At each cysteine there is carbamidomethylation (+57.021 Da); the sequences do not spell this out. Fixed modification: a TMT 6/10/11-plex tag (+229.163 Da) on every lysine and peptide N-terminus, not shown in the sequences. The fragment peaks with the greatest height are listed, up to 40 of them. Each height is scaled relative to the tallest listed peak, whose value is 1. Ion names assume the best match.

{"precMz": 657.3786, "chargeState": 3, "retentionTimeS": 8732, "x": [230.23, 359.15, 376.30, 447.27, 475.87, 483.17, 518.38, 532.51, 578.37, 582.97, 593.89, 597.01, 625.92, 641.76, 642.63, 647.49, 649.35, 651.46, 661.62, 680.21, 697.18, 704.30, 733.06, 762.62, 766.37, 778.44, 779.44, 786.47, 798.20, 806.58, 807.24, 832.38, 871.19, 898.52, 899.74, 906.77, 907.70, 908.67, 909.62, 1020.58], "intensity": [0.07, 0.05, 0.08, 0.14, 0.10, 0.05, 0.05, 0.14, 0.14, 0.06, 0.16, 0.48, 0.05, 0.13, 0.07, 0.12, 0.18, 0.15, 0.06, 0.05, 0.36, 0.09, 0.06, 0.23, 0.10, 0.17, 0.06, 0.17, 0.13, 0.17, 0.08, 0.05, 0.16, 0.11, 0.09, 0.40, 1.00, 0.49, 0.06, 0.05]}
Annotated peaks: 597.01 -> b6++, 697.18 -> b8++, 762.62 -> b9++, 649.35 -> y4+, 778.44 -> y5+, 806.58 -> y10++, 651.46 -> precursor-H2O+++, 447.27 -> y2+, 578.37 -> y3+, 532.51 -> b5++, 798.20 -> b10++ or y10-NH3++, 475.87 -> b4++, 376.30 -> y1+, 779.44 -> y5+ isotope, 733.06 -> y9++, 661.62 -> b7++, 359.15 -> b1+, 1020.58 -> y7+
Plausible peptides: {"EFSKLEEAMAK": "very strong, 99%"}
Elemental formula: C80[13C]12H151N16[15N]3O25S | Precursor mass error: -1.2 ppm | Cleavages seen: 9 of 10 | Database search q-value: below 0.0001 | Precursor neutral mass: 1969.114 Da | Order not shown by the fragments: S3-K4

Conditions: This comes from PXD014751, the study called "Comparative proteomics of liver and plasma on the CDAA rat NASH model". Taxon: Rattus norvegicus. The sample: strain: Han Wistar (RjHan:WI); time: 12 weeks on diet; diet: CDAA and CSAA animals mixed in one TMT plex. The peptides come from proteins digested with trypsin. Fragmentation was carried out by CID, with Orbitrap Fusion Lumos as the instrument. The fragment scans are low resolution (about ±0.5 m/z).